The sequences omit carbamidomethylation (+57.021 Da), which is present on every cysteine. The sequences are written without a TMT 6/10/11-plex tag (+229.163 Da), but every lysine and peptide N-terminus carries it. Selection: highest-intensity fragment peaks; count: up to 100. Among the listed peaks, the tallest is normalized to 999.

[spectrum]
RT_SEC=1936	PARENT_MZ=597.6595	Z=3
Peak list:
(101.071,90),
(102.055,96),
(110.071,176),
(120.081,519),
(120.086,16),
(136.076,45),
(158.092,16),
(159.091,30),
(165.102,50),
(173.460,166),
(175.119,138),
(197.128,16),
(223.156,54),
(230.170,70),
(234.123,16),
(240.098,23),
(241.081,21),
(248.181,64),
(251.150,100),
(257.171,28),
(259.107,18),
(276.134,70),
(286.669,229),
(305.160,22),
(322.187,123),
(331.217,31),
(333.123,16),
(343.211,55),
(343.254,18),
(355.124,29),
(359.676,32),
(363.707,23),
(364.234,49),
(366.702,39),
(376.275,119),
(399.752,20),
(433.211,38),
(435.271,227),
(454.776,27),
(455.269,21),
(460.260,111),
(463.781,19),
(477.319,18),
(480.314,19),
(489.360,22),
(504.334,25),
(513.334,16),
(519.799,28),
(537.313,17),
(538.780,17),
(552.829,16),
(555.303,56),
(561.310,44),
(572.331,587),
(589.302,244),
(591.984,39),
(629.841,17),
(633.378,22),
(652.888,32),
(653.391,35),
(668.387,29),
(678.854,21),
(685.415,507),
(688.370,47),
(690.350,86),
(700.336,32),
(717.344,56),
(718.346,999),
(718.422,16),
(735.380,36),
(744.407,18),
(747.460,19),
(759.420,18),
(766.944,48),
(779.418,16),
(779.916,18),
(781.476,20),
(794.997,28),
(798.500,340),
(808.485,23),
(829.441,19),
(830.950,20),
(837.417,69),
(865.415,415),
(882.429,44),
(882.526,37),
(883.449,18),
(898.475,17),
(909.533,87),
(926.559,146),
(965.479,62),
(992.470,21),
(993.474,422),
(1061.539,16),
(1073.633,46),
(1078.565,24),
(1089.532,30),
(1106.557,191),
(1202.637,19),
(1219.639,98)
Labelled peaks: 101.071 -> immonium Q; 102.055 -> immonium E; 110.071 -> immonium H; 120.081 -> immonium F; 158.092 -> y1-NH3; 175.119 -> y1; 223.156 -> internal LH-CO; 230.170 -> whole tag; 251.150 -> internal LH; 276.134 -> internal FQ; 286.669 -> y4++; 305.160 -> y2-NH3; 322.187 -> y2; 331.217 -> b1; 343.211 -> y5++; 364.234 -> internal LLH; 399.752 -> y6++; 435.271 -> y3; 455.269 -> y7-NH3++; 460.260 -> b2; 463.781 -> y7++; 477.319 -> internal LLHI; 537.313 -> y8++; 555.303 -> y4-NH3; 561.310 -> a3; 572.331 -> y4; 589.302 -> b3; 591.984 -> p-NH3+++; 668.387 -> y5-NH3; 678.854 -> b9++; 685.415 -> y5; 690.350 -> a4; 700.336 -> b4-H2O; 718.346 -> b4; 781.476 -> y6-NH3; 798.500 -> y6; 837.417 -> a5; 865.415 -> b5; 909.533 -> y7-NH3; 926.559 -> y7; 965.479 -> a6; 993.474 -> b6; 1073.633 -> y8; 1078.565 -> a7; 1089.532 -> b7-NH3; 1106.557 -> b7; 1219.639 -> b8
Candidates, best first:
1. TEEEFQLLHIFR - high
Mods: only the fixed ones | Calculated monoisotopic mass: 1789.9566 Da | Precursor mass error: +0.1 ppm | Share of listed intensity explained: 81% | Bond coverage: 11 of 11 | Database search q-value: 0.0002 | Protein match: NLR family member X1 (NLRX1, Q86UT6) | Residues: 459-470

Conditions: The sample was sourced from Homo sapiens. Sample details: material: sperm from semen; clinical group: normal. The proteins were cleaved with trypsin. These are HCD spectra acquired on Orbitrap Fusion.